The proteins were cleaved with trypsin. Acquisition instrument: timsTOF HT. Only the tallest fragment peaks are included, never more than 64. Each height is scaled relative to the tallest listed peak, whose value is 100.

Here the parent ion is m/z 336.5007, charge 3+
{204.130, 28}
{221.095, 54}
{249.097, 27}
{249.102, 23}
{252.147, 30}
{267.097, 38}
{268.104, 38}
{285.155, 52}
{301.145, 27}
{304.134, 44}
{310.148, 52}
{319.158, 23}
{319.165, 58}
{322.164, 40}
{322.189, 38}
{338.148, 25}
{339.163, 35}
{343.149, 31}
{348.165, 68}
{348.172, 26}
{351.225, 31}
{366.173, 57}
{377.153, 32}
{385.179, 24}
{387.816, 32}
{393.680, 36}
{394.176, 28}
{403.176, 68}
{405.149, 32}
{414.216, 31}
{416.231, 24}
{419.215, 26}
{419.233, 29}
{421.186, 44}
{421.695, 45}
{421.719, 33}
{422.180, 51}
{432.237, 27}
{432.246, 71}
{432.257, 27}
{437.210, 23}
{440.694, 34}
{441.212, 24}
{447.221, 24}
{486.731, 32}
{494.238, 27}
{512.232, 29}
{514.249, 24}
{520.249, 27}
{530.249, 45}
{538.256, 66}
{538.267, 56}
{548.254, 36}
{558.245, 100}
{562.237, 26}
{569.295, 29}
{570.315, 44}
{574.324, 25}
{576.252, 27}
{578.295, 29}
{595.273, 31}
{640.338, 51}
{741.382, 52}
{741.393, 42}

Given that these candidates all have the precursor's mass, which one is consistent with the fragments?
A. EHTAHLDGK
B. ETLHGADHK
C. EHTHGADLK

The answer is A, EHTAHLDGK.

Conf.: very high
Assignments: 249.097 -> b2-H2O | 285.155 -> y5^2+ | 301.145 -> y3-H2O | 310.148 -> int. HTA | 319.165 -> y3 | 322.189 -> int. AHL | 366.173 -> int. HLD | 393.680 -> b7-H2O^2+ | 421.186 -> b4-H2O | 432.246 -> y4 | 548.254 -> a5 | 558.245 -> b5-H2O | 569.295 -> y5 | 576.252 -> b5 | 640.338 -> y6 | 741.393 -> y7